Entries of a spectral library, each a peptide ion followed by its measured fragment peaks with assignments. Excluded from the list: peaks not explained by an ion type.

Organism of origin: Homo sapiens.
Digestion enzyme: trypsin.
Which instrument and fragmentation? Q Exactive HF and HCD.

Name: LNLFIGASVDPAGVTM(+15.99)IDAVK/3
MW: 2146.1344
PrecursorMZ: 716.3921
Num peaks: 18
120.082 100 imm. F
129.103 34 y1-18
130.087 23 y1-17
147.113 44 y1
159.114 9 y3^2
200.140 8 a2
226.120 11 internal-PAG
228.136 26 b2
242.152 13 internal-IGA
246.182 12 y2
341.221 21 b3
488.285 9 b4
559.301 21 y11^2
692.360 10 y6
775.394 13 y7-18
793.426 16 y7
949.497 10 y9
1117.577 9 y11
ID confidence: very high, 99%

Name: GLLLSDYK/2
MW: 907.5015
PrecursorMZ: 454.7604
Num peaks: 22
101.107 3 imm. K
129.103 38 y1-18
130.087 21 y1-17
136.076 35 imm. Y
143.119 100 a2
147.113 41 y1
171.114 36 b2
173.130 8 internal-LS-28
183.114 9 internal-LS-18
199.181 24 internal-LL-28
201.124 13 internal-LS
227.177 10 internal-LL
284.198 13 b3
292.167 7 y2-18
310.177 54 y2
316.152 8 internal-LSD
425.203 6 y3
479.214 5 internal-LSDY
512.237 38 y4
607.315 6 y5-18
625.322 45 y5
738.406 45 y6
ID confidence: very high, 99%

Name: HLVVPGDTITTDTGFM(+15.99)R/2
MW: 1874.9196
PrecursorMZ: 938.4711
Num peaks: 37
110.072 45 imm. H
120.082 4 imm. F
175.120 7 y1
213.161 7 internal-LV
215.141 2 internal-TI
223.156 54 a2
251.151 100 b2
254.153 2 internal-VPG
270.110 2 internal-PGD
312.228 2 internal-LVV
322.224 3 a3
332.209 47 b3-18
350.220 71 b3
352.134 2 internal-GFM(+15.99)
421.294 16 a4
449.289 73 b4
627.296 15 y5
714.330 3 y13^2
718.388 2 b7
763.864 3 y14^2
764.363 4 y14^2 iso1
880.421 2 y8-64
929.461 4 p-18^2
929.971 8 p-17^2
944.413 3 y8
1057.507 2 y9
1094.545 6 y10-64
1158.544 7 y10
1209.573 2 y11-64
1330.594 3 y12
1363.656 61 y13-64
1410.620 3 y13-17
1427.652 63 y13
1462.723 14 y14-64
1526.739 11 y14
1561.796 13 y15-64
1625.803 15 y15
ID confidence: very high, 99%

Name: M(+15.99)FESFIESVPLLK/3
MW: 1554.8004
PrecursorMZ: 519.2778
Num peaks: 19
102.056 39 imm. E
120.081 85 imm. F
129.103 25 y1-18
130.087 16 y1-17
147.113 30 y1
260.198 27 y2
267.117 10 a2
295.113 38 b2
424.155 41 b3
470.334 100 y4
493.176 18 b4-18
511.190 13 b4
569.402 12 y5
630.264 13 a5
640.247 15 b5-18
656.432 31 y6
658.253 9 b5
767.465 14 y7-18
785.484 33 y7
ID confidence: very high, 99%